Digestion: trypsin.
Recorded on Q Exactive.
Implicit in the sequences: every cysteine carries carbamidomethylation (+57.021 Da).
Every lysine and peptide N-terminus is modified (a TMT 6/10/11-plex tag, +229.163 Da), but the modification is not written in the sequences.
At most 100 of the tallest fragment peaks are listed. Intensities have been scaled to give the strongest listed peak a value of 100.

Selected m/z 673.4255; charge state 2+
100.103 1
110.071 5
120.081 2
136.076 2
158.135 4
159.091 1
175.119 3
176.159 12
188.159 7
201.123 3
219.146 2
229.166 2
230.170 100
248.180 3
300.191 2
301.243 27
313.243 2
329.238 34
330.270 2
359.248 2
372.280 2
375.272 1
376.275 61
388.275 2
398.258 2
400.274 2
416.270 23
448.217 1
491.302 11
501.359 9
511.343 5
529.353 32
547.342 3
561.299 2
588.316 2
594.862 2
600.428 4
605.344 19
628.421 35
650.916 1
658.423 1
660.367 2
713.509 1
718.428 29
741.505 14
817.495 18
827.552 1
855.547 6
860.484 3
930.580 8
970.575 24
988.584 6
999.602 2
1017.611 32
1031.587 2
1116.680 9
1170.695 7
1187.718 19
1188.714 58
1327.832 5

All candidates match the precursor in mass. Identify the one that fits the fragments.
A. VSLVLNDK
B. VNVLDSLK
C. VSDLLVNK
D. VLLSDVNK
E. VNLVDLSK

Answer: A
Matched b and y ions stand at 14 for A, 4 for B, 6 for C, 4 for D and 4 for E.

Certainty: 99%
Fragment assignments: 201.123 int SL | 230.170 cleaved tag | 300.191 int SLV | 301.243 a1 | 329.238 b1 | 359.248 y1-NH3 | 376.275 y1 | 388.275 a2 | 398.258 b2-H2O | 416.270 b2 | 491.302 y2 | 501.359 a3 | 511.343 b3-H2O | 529.353 b3 | 588.316 y3-NH3 | 600.428 a4 | 605.344 y3 | 628.421 b4 | 713.509 a5 | 718.428 y4 | 741.505 b5 | 817.495 y5 | 827.552 a6 | 855.547 b6 | 930.580 y6 | 970.575 b7 | 999.602 y7-H2O | 1017.611 y7